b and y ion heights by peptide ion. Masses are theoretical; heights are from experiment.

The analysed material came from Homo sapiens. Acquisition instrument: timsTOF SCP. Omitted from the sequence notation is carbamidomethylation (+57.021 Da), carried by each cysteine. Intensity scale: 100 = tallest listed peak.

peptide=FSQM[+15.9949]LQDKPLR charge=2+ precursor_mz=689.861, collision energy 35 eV
```
m/z=385.2558, h=37, ann=y3+
m/z=510.2017, h=37, ann=b4+
m/z=513.3508, h=100, ann=y4+
m/z=623.2858, h=41, ann=b5+
m/z=628.3777, h=23, ann=y5+
m/z=751.3444, h=22, ann=b6+
m/z=756.4363, h=32, ann=y6+
m/z=866.3713, h=27, ann=b7+
m/z=869.5203, h=51, ann=y7+
m/z=994.4662, h=50, ann=b8+
m/z=1144.6143, h=43, ann=y9+
```

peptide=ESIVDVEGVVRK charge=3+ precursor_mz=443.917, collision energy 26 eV
```
m/z=429.2344, h=32, ann=b4+
m/z=451.2587, h=91, ann=y8++
m/z=500.7929, h=69, ann=y9++
m/z=544.2613, h=48, ann=b5+
m/z=557.3350, h=47, ann=y10++
m/z=558.3722, h=51, ann=y5+
m/z=592.3195, h=54, ann=b11++
m/z=687.4148, h=100, ann=y6+
m/z=786.4832, h=35, ann=y7+
m/z=901.5101, h=30, ann=y8+
m/z=1000.5786, h=48, ann=y9+
```

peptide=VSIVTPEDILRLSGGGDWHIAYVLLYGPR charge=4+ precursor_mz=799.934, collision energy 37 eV
```
m/z=300.1918, h=52, ann=b3+
m/z=399.2602, h=59, ann=b4+
m/z=500.3079, h=23, ann=b5+
m/z=526.3004, h=55, ann=y9++
m/z=712.4114, h=20, ann=b13++
m/z=718.4246, h=30, ann=y6+
m/z=817.4930, h=9, ann=y7+
m/z=855.4570, h=60, ann=b17++
m/z=887.4572, h=11, ann=y16++
m/z=948.4967, h=100, ann=b18++
m/z=980.5564, h=64, ann=y8+
m/z=1051.5935, h=75, ann=y9+
m/z=1164.6776, h=44, ann=y10+
```

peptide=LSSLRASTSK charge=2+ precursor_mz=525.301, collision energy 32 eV
```
m/z=234.1448, h=100, ann=y2+
m/z=335.1925, h=50, ann=y3+
m/z=422.2245, h=97, ann=y4+
m/z=493.2617, h=39, ann=y5+
m/z=557.3406, h=90, ann=b5+
m/z=628.3777, h=93, ann=b6+
m/z=649.3628, h=74, ann=y6+
m/z=715.4097, h=25, ann=b7+
m/z=762.4468, h=44, ann=y7+
m/z=816.4574, h=50, ann=b8+
m/z=849.4789, h=62, ann=y8+
m/z=903.4894, h=93, ann=b9+
m/z=936.5109, h=81, ann=y9+
```

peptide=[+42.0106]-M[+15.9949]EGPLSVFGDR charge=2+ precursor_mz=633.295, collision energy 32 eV
```
m/z=290.1459, h=85, ann=y2+
m/z=319.0958, h=76, ann=b2+
m/z=347.1674, h=69, ann=y3+
m/z=376.1173, h=75, ann=b3+
m/z=473.1701, h=43, ann=b4+
m/z=494.2358, h=53, ann=y4+
m/z=586.2542, h=63, ann=b5+
m/z=593.3042, h=63, ann=y5+
m/z=680.3362, h=89, ann=y6+
m/z=793.4203, h=37, ann=y7+
m/z=890.4730, h=67, ann=y8+
m/z=947.4945, h=100, ann=y9+
m/z=1076.5371, h=71, ann=y10+
```

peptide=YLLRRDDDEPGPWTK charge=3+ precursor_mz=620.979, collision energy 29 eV
```
m/z=248.1605, h=52, ann=y2+
m/z=409.2376, h=100, ann=b6++
m/z=434.2398, h=45, ann=y3+
m/z=466.7511, h=90, ann=b7++
m/z=524.2645, h=89, ann=b8++
m/z=588.3140, h=60, ann=y5+
m/z=588.7858, h=63, ann=b9++
m/z=665.8229, h=53, ann=b11++
m/z=685.3668, h=47, ann=y6+
m/z=714.3493, h=78, ann=b12++
m/z=807.3890, h=59, ann=b13++
m/z=814.4094, h=15, ann=y7+
m/z=857.9128, h=66, ann=b14++
m/z=929.4363, h=35, ann=y8+
m/z=932.4948, h=59, ann=b7+
```

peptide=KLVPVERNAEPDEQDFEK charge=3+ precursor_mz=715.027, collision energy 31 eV
```
m/z=341.2547, h=32, ann=b3+
m/z=423.2238, h=61, ann=y3+
m/z=504.3035, h=51, ann=b9++
m/z=568.8248, h=52, ann=b10++
m/z=674.8646, h=62, ann=b12++
m/z=739.3859, h=48, ann=b13++
m/z=795.3519, h=29, ann=y6+
m/z=803.8526, h=51, ann=y13++
m/z=853.3868, h=100, ann=y14++
m/z=901.9132, h=49, ann=y15++
m/z=951.4474, h=52, ann=y16++
m/z=1007.4316, h=43, ann=y8+
m/z=1007.9894, h=28, ann=y17++
```

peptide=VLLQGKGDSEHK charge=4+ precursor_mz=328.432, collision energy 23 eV
```
m/z=284.1717, h=84, ann=y2+
m/z=493.2385, h=100, ann=y9++
m/z=500.2463, h=72, ann=y4+
m/z=615.2733, h=64, ann=y5+
m/z=672.2947, h=36, ann=y6+
m/z=857.4112, h=29, ann=y8+
```

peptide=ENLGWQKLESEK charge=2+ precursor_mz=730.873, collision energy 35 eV
```
m/z=244.0928, h=48, ann=b2+
m/z=357.1768, h=84, ann=b3+
m/z=363.1874, h=100, ann=y3+
m/z=600.2776, h=58, ann=b5+
m/z=605.3141, h=50, ann=y5+
m/z=733.4091, h=66, ann=y6+
m/z=861.4677, h=58, ann=y7+
m/z=969.5153, h=50, ann=b8+
m/z=1047.5470, h=18, ann=y8+
m/z=1098.5579, h=61, ann=b9+
m/z=1104.5684, h=49, ann=y9+
m/z=1331.6954, h=29, ann=y11+
```

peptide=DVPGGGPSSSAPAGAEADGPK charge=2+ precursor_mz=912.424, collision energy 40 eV
```
m/z=369.1768, h=61, ann=b4+
m/z=426.1983, h=87, ann=b5+
m/z=580.2726, h=84, ann=b7+
m/z=667.3046, h=71, ann=b8+
m/z=841.3687, h=52, ann=b10+
m/z=912.4058, h=100, ann=b11+
m/z=912.4421, h=78, ann=y10+
m/z=983.4792, h=90, ann=y11+
m/z=1341.6281, h=36, ann=y15+
```

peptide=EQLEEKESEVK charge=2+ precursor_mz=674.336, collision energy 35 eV
```
m/z=258.1085, h=70, ann=b2+
m/z=371.1925, h=100, ann=b3+
m/z=462.2558, h=92, ann=y4+
m/z=500.2351, h=62, ann=b4+
m/z=591.2985, h=96, ann=y5+
m/z=719.3934, h=39, ann=y6+
m/z=848.4360, h=53, ann=y7+
m/z=977.4786, h=78, ann=y8+
m/z=1090.5626, h=36, ann=y9+
m/z=1102.4899, h=41, ann=b9+
m/z=1201.5582, h=34, ann=b10+
```

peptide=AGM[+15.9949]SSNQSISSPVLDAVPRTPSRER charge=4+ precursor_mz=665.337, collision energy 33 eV
```
m/z=276.1013, h=42, ann=b3+
m/z=363.1333, h=56, ann=b4+
m/z=499.7781, h=44, ann=y8++
m/z=564.2083, h=36, ann=b6+
m/z=584.8309, h=49, ann=y10++
m/z=642.3444, h=79, ann=y11++
m/z=692.2668, h=30, ann=b7+
m/z=698.8864, h=46, ann=y12++
m/z=748.4206, h=100, ann=y13++
m/z=779.2988, h=32, ann=b8+
m/z=796.9470, h=88, ann=y14++
m/z=840.4630, h=56, ann=y15++
m/z=883.9790, h=46, ann=y16++
m/z=940.5211, h=56, ann=y17++
m/z=979.4149, h=35, ann=b10+
m/z=1066.4470, h=53, ann=b11+
```

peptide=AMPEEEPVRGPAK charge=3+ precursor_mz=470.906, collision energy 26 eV
```
m/z=362.7269, h=74, ann=y7++
m/z=372.2242, h=61, ann=y4+
m/z=427.2481, h=37, ann=y8++
m/z=491.7694, h=39, ann=y9++
m/z=528.3253, h=12, ann=y5+
m/z=556.2908, h=53, ann=y10++
m/z=597.2846, h=38, ann=b11++
m/z=604.8171, h=100, ann=y11++
m/z=627.3937, h=45, ann=y6+
m/z=724.4464, h=59, ann=y7+
m/z=853.4890, h=22, ann=y8+
m/z=982.5316, h=62, ann=y9+
m/z=1111.5742, h=17, ann=y10+
```

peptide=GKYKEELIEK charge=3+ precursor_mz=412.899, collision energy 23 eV
```
m/z=276.1554, h=82, ann=y2+
m/z=389.2395, h=50, ann=y3+
m/z=424.7292, h=92, ann=b7++
m/z=444.7555, h=100, ann=y7++
m/z=502.3235, h=49, ann=y4+
m/z=526.2871, h=80, ann=y8++
m/z=606.3246, h=55, ann=b5+
m/z=631.3661, h=33, ann=y5+
m/z=735.3672, h=29, ann=b6+
m/z=760.4087, h=52, ann=y6+
m/z=848.4512, h=41, ann=b7+
m/z=888.5037, h=47, ann=y7+
m/z=961.5353, h=51, ann=b8+
```